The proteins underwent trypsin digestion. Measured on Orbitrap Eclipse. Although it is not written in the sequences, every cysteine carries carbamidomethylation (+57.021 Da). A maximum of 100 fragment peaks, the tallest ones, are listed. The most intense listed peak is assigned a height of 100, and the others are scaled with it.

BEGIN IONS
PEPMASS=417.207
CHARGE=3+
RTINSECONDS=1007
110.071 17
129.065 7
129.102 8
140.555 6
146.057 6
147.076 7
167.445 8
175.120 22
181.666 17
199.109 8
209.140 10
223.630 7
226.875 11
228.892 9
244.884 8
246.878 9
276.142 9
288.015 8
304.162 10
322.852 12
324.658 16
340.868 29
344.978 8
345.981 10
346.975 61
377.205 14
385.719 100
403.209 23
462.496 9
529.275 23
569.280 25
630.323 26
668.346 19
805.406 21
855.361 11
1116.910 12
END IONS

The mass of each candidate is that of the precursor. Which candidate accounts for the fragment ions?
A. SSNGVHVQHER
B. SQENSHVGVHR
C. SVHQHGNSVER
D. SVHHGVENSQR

Answer: A (SSNGVHVQHER). Matched b and y ions by option: 6 for A, 1 for B, 2 for C and 1 for D.

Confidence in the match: confident
Peak annotations: 175.12 = y1, 304.16 = y2, 569.28 = y4, 668.35 = y5, 805.41 = y6, 403.21 = y6++, 276.14 = y4-H2O++, 529.28 = y9-H2O++, 147.08 = a2, 110.07 = H immonium